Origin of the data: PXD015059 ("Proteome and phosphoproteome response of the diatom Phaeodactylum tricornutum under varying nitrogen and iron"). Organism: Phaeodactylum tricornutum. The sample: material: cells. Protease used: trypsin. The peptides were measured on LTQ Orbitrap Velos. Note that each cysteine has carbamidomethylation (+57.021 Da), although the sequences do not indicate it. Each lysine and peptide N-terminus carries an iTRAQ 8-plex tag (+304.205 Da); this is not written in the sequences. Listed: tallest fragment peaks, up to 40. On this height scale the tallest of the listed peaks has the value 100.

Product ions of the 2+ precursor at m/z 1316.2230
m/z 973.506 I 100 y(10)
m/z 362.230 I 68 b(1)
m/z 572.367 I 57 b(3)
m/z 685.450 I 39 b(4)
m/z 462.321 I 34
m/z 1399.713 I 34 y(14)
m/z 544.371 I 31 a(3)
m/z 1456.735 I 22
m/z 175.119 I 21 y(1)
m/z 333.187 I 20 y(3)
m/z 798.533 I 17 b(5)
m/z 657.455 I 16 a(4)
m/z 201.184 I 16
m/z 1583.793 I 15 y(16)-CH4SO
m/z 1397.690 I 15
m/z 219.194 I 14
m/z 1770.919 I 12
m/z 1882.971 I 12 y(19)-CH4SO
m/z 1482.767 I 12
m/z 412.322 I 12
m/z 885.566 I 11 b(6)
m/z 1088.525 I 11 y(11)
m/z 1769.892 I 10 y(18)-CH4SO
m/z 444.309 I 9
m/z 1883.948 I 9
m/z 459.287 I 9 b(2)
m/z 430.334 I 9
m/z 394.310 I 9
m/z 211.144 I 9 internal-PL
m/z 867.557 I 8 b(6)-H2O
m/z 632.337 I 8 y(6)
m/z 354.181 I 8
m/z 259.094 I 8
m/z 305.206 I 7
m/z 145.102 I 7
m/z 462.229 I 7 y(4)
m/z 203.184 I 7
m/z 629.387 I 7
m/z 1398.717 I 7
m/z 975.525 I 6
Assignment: GPLILSVTM(ox)PLTDGNVAAVESAR, probability 0.99
Theoretical neutral mass: 2630.4256 Da
Precursor mass error: +2.2 ppm
Matched intensity: 69%
Backbone bonds with an ion: 13 of 22
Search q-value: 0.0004
Protein: Uncharacterized protein (PTTT1_LOCUS49357, A0A8J9XCC0)
Protein positions: 228-250
Species: Phaeodactylum tricornutum
Neutral mass: 2630.431 Da
Stretches of unproven order: V7-M9, P10-T12, G14-A17, A18-V19, S21-A22